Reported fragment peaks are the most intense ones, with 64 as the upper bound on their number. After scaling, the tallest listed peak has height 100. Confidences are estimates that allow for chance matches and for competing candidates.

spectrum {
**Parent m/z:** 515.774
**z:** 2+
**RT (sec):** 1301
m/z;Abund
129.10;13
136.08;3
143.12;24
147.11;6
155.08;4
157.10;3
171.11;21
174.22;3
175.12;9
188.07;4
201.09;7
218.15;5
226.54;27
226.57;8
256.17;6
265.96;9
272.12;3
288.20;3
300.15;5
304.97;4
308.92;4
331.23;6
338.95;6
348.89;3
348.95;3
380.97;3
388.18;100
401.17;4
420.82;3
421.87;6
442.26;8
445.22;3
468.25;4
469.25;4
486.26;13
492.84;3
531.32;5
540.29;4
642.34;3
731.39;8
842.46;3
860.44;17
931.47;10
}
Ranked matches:
1) VAEAEAELAK (prob. 99%)
Modified residues: none; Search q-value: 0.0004
Annotated peaks:
147.11: y1
218.15: y2
331.23: y3
531.32: y5
731.39: y7
860.44: y8
931.47: y9
171.11: b2
300.15: b3
129.10: y1-18
442.26: y4-18
642.34: y6-18
143.12: a2
272.12: AEA internal
401.17: AEAE internal

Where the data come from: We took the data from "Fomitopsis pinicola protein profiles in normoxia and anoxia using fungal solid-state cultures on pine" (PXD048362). The biological source of the sample is Fomitopsis pinicola. Proteins were subjected to digestion with trypsin. The instrument used was Orbitrap Exploris 480.